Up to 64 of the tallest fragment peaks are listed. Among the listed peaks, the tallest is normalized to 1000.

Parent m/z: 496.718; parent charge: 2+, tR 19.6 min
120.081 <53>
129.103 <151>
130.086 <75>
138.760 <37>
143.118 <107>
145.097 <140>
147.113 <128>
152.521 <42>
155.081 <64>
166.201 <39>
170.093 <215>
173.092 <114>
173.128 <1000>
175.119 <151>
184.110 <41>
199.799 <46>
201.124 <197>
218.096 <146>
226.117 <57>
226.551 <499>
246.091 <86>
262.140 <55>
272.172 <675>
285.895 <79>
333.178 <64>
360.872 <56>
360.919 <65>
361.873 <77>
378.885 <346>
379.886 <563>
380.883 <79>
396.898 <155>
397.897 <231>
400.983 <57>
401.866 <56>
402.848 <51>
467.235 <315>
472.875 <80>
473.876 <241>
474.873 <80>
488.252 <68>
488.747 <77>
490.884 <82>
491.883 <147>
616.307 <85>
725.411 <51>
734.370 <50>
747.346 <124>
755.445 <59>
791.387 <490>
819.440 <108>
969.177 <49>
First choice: NMMAASDPR
P(correct): 0.98
Elemental formula: C38H65N13O14S2
Theoretical neutral mass: 991.4215 Da
Bond coverage: 4 of 8
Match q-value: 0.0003
Neutral mass: 991.421 Da
Residues the ladder does not order: N1-M2, A4-D7
What each peak is:
272.172,y2
175.119,y1
218.096,a2
747.346,y7
246.091,b2
616.307,y6

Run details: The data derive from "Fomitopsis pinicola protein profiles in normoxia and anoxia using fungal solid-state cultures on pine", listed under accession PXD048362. Sample organism: Fomitopsis pinicola. Peptides were generated by digestion with trypsin. The spectra were recorded on Orbitrap Exploris 480.